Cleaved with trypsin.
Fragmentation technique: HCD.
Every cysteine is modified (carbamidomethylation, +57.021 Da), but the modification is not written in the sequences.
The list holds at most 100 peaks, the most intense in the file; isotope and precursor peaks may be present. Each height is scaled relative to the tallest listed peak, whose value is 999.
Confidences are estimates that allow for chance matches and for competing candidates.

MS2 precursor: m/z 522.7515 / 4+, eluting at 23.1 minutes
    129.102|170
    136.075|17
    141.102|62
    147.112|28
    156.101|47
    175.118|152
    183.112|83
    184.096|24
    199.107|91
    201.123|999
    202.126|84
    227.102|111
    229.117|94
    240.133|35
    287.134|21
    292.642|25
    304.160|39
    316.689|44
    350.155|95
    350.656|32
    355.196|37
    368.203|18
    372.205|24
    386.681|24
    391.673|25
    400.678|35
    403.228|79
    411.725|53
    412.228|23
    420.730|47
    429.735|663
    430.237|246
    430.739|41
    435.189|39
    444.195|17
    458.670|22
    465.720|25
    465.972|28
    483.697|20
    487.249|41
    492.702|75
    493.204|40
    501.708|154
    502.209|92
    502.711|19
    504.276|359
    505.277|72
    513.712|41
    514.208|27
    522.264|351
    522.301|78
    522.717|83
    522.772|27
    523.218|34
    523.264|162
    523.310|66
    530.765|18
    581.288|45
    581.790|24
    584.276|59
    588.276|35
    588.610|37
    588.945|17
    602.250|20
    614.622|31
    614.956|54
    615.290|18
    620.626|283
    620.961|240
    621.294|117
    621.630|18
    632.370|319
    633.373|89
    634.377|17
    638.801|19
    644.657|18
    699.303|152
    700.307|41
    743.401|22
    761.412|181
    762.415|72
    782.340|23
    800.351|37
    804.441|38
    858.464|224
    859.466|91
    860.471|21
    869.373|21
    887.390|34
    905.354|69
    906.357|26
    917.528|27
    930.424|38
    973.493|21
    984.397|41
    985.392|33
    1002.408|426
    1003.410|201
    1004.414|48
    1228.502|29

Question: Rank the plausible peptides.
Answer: DLPNRTDDTSDPEKTVER - confident

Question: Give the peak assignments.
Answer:
y1: 175.118
internal PE-CO: 199.107
a2: 201.123
a2 M+1: 202.126
internal PE: 227.102
b2: 229.117
y2-NH3: 287.134
y2: 304.160
y5++: 316.689
internal PEK: 355.196
internal PNR: 368.203
y6-H2O++: 372.205
y3: 403.228
y7-H2O++: 420.730
y7++: 429.735
y7++ M+1: 430.237
y7++ M+2: 430.739
y16++++: 465.720
y16++++ M+1: 465.972
y8++: 487.249
y4: 504.276
y4 M+1: 505.277
y9++: 530.765
y10++: 581.288
y10++ M+1: 581.790
internal PNRTD: 584.276
y15+++: 588.276
y15+++ M+1: 588.610
y15+++ M+2: 588.945
y16+++: 620.626
y16+++ M+1: 620.961
y16+++ M+2: 621.294
y16+++ M+3: 621.630
y5: 632.370
y5 M+1: 633.373
y5 M+2: 634.377
y11++: 638.801
internal PNRTDD: 699.303
internal PNRTDD M+1: 700.307
y6-H2O: 743.401
y6: 761.412
y6 M+1: 762.415
y7: 858.464
y7 M+1: 859.466
y7 M+2: 860.471
y8: 973.493